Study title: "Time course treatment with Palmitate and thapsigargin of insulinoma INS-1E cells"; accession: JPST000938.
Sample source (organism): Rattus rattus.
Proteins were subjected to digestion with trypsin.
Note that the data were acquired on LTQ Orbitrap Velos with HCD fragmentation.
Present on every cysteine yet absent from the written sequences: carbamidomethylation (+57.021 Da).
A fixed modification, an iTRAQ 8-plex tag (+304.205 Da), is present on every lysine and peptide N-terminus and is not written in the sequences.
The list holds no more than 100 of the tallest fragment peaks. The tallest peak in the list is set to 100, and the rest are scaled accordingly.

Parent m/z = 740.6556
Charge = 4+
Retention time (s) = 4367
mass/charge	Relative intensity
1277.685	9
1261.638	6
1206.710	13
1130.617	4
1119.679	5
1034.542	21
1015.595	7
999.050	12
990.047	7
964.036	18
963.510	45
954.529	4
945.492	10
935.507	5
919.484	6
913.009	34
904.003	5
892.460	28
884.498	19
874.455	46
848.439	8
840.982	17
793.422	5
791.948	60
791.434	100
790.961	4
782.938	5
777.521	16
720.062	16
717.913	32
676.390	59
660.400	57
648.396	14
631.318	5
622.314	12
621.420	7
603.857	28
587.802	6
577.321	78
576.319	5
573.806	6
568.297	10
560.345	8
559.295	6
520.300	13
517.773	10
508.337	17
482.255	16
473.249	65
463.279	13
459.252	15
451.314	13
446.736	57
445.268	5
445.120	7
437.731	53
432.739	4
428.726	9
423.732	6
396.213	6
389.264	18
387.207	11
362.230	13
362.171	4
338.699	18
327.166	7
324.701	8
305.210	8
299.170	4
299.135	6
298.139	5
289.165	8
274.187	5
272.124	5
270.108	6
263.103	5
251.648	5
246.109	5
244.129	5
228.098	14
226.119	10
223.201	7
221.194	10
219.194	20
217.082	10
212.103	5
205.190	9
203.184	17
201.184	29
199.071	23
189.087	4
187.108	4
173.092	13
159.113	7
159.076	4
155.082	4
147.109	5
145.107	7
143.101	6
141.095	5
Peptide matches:
  GTGGVDTAATGSVFDISNLDRLGK (firm, 99%)
Elemental formula: C113[13C]14H211N35[15N]2O43; Calculated monoisotopic mass: 2958.5872 Da; Share of listed intensity explained: 52%; Cleavages seen: 19 of 23; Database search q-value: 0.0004; Protein: Creatine kinase U-type, mitochondrial (Ckmt1, Q5BJT9); Residues: 355-378; Precursor neutral mass: 2958.593 Da
Annotated peaks:
451.314  y1
508.337  y2
621.420  y3
777.521  y4
389.264  y4^2
1119.679  y7
560.345  y7^2
1206.710  y8
603.857  y8^2
660.400  y9^2
717.913  y10^2
840.982  y12^2
884.498  y13^2
913.009  y14^2
999.050  y16^2
362.230  b1
463.279  b2
520.300  b3
577.321  b4
676.390  b5
892.460  b7
963.510  b8
1034.542  b9
782.938  y11-NH3^2
904.003  y14-H2O^2
954.529  y15-H2O^2
990.047  y16-H2O^2
445.268  b2-H2O
874.455  b7-H2O
945.492  b8-H2O
1261.638  b12-H2O
648.396  a5
935.507  a8
155.082  int TA-H2O
159.076  int TG
159.113  int SV-CO
173.092  int TA
187.108  int SV
189.087  int DT-CO
199.071  int DT-H2O
217.082  int DT
226.119  int TAA-H2O
228.098  int TGS-H2O
244.129  int TAA
246.109  int TGS
263.103  int FD
272.124  int GVD
362.171  int VFD
305.210  whole tag